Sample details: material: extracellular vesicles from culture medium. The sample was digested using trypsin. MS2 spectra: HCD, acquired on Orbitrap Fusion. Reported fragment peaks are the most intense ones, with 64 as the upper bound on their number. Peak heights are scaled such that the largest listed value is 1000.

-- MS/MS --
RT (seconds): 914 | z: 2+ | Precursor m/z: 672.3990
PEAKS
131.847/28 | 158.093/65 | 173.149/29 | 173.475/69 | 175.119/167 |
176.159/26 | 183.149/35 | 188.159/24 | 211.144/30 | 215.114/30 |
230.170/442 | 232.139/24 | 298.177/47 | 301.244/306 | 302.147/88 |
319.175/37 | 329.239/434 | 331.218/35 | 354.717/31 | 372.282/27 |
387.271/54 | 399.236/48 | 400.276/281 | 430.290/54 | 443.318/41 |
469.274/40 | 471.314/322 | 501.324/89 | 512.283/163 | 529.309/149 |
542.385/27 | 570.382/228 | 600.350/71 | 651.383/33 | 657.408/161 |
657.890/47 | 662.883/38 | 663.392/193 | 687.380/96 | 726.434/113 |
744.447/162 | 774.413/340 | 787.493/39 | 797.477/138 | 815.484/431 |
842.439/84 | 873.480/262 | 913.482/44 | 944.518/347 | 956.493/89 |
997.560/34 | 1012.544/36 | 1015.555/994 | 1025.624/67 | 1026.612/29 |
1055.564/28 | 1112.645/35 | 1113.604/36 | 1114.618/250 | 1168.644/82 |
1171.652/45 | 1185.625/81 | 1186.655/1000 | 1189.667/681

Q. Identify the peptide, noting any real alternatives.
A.
- [TMT6plex]-VAAVSSAPLSGR (confidence 99%)

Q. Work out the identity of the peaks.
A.
- 158.093: y1-NH3
- 175.119: y1
- 183.149: PL-CO internal
- 211.144: PL internal
- 215.114: y2-NH3
- 230.170: tag ion
- 232.139: y2
- 298.177: PLS internal
- 301.244: a1
- 302.147: y3-NH3
- 319.175: y3
- 329.239: b1
- 372.282: a2
- 400.276: b2
- 443.318: a3
- 471.314: b3
- 512.283: y5-NH3
- 529.309: y5
- 542.385: a4
- 570.382: b4
- 600.350: y6
- 657.408: b5
- 663.392: p-H2O++
- 687.380: y7
- 726.434: b6-H2O
- 744.447: b6
- 774.413: y8
- 787.493: a7
- 797.477: b7-H2O
- 815.484: b7
- 873.480: y9
- 944.518: y10
- 1015.555: y11
- 1025.624: b9
- 1112.645: b10
Looks chimeric with: [TMT6plex]-TVAPGGEDVLR, 2+, precursor 671.88. Ions: y3 387.271, b2 430.290, b3 501.324, y8 842.439, y9 913.482, b8 956.493, y10 1012.544, b9 1055.564, b10 1168.644